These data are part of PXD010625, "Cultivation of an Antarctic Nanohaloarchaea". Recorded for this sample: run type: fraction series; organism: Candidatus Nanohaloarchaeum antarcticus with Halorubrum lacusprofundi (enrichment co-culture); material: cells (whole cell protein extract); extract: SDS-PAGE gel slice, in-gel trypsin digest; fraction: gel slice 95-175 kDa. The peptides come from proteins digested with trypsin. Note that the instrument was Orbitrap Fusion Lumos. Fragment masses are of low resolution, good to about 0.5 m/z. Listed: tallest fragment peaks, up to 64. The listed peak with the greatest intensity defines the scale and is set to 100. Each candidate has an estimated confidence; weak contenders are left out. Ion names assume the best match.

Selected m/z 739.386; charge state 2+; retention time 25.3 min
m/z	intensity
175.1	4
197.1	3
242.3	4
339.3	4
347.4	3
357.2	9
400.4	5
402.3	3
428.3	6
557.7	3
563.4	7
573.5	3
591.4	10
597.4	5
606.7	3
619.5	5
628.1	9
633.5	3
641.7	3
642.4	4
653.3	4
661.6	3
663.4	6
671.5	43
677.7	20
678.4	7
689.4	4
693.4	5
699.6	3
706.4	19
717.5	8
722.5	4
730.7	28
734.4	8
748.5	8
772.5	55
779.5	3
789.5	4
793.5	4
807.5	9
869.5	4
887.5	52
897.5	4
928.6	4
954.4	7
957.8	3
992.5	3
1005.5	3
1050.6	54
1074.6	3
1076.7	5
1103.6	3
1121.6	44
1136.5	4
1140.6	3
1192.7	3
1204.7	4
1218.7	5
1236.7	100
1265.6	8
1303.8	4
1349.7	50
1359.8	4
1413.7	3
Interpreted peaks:
mz,ion
1236.7,y11+
772.5,y7+
1050.6,y9+
887.5,y8+
1349.7,y12+
1121.6,y10+
671.5,y6+
730.7,precursor-H2O++
706.4,b6+
591.4,b5+
807.5,b7+
357.2,b3+
563.4,a5+
428.3,b4+
400.4,a4+
1218.7,y11-H2O+
1076.7,b10+
242.3,b2+
339.3,b3-H2O+
689.4,b6-NH3+
789.5,b7-H2O+
869.5,y8-H2O+
175.1,y1+
1204.7,b11+
1303.8,b12+
653.3,y6-H2O+
573.5,b5-H2O+
1005.5,b9+
402.3,y3+
779.5,a7+
1103.6,y10-H2O+
First choice: KLDAYDTPTAQVR
Match confidence: secure, 99%
Modified residues: none; Calculated mass: 1476.7573 Da; Explained intensity: 77%; Bond coverage: 11 of 12; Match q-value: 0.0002; Measured neutral mass: 1476.757 Da; Order not shown by the fragments: P8-T9